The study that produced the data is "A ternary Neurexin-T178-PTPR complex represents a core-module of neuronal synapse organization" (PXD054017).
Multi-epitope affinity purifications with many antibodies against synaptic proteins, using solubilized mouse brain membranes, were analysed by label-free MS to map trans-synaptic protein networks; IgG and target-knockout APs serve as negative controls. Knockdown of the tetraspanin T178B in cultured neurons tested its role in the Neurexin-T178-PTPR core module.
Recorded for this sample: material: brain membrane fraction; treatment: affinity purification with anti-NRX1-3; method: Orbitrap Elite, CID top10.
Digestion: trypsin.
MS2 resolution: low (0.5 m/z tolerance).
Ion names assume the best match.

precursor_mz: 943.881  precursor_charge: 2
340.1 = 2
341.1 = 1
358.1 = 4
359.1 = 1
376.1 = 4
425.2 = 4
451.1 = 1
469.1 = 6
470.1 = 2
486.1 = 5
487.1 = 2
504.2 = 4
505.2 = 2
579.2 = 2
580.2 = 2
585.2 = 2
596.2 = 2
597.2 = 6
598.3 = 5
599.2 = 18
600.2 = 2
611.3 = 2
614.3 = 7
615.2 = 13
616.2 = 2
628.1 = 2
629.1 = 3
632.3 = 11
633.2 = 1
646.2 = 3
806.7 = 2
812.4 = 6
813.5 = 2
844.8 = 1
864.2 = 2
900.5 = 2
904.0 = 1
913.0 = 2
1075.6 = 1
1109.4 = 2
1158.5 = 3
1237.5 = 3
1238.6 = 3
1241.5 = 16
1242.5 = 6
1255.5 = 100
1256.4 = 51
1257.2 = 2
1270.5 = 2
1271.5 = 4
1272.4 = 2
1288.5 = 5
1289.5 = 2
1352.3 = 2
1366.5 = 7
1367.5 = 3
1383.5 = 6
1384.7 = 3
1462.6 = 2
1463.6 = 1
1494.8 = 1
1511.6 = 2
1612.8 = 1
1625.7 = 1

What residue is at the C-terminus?
Lysine (K)

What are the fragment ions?
- 425.2: y3+
- 599.2: y4+
- 812.4: y6+
- 1158.5: y9+
- 1255.5: y10+
- 1383.5: y11+
- 376.1: b3+
- 504.2: b4+
- 632.3: b5+
- 1288.5: b11+
- 1237.5: y10-H2O+
- 1238.6: y10-NH3+
- 1366.5: y11-NH3+
- 358.1: b3-H2O+
- 486.1: b4-H2O+
- 614.3: b5-H2O+
- 615.2: b5-NH3+
- 1271.5: b11-NH3+
- 505.2: b4+ iso1
- 600.2: y4+ iso1
- 616.2: b5-NH3+ iso1
- 633.2: b5+ iso1
- 813.5: y6+ iso1
- 1256.4: y10+ iso1
- 1272.4: b11-NH3+ iso1
- 1289.5: b11+ iso1
- 1367.5: y11-NH3+ iso1
- 1384.7: y11+ iso1

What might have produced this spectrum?
C(cam)NTQQPGC(cam)ENVC(pam)YDK
Estimated confidence: fairly confident, 90%

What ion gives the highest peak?
m/z 1255.5 represents y10+, namely the last 10 residues (PGCENVCYDK), charge 1+.

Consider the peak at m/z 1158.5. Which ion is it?
The ion observed at m/z 1158.5 is y9+. It represents the last 9 residues (GCENVCYDK), charge 1+.

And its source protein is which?
Gap junction alpha-1 protein (Gja1, P23242, Mus musculus), residues 54 to 68; the same sequence is also encoded elsewhere (other genes: 1).

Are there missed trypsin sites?
Zero missed sites.